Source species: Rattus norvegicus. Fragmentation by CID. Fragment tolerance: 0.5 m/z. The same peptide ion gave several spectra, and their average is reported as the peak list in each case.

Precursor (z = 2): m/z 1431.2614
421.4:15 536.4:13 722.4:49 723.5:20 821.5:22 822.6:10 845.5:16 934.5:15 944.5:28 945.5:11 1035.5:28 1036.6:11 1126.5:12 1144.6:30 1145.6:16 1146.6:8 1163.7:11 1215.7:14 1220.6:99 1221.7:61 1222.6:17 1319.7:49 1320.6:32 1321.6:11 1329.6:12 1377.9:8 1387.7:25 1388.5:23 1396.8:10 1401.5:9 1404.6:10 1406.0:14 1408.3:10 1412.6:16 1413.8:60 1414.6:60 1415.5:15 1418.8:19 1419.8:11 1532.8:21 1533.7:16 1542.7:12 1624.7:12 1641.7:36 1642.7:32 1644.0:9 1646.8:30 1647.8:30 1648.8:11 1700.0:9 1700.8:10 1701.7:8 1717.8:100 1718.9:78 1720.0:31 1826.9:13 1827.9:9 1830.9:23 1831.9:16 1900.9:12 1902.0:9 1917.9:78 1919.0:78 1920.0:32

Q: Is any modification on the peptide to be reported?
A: No reportable modification.

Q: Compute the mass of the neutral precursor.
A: From (m/z − 1.00728) × 2 we get 2860.508 Da.

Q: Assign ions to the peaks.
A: y3 421.4, y4 536.4, y5 722.4, y7 934.5, y8 1035.5, y10 1220.6, y11 1319.7, y12 1418.8, y13 1532.8, y14 1646.8, y15 1717.8, y16 1830.9, y17 1917.9, b8 845.5, b9 944.5, b11 1144.6, b12 1215.7, b13 1329.6, b15 1542.7, b16 1641.7, b18 1826.9, y17-NH3 1900.9, b11-H2O 1126.5, y6 or b16++ 821.5, y9 or b22++ 1163.7, y5 M+1 723.5, b9 M+1 945.5, y8 M+1 1036.6, y10 M+1 1221.7, y11 M+1 1320.6, y12 M+1 1419.8, y13 M+1 1533.7, b16 M+1 1642.7, y14 M+1 1647.8, y15 M+1 1718.9, b18 M+1 1827.9, y16 M+1 1831.9, y17-NH3 M+1 1902.0, y17 M+1 1919.0

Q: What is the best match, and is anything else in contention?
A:
1) KQDATSTIVSIANNVVGQTLVWDFVR (very high)

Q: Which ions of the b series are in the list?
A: b8, b9, b11, b12, b13, b15, b16 and b18.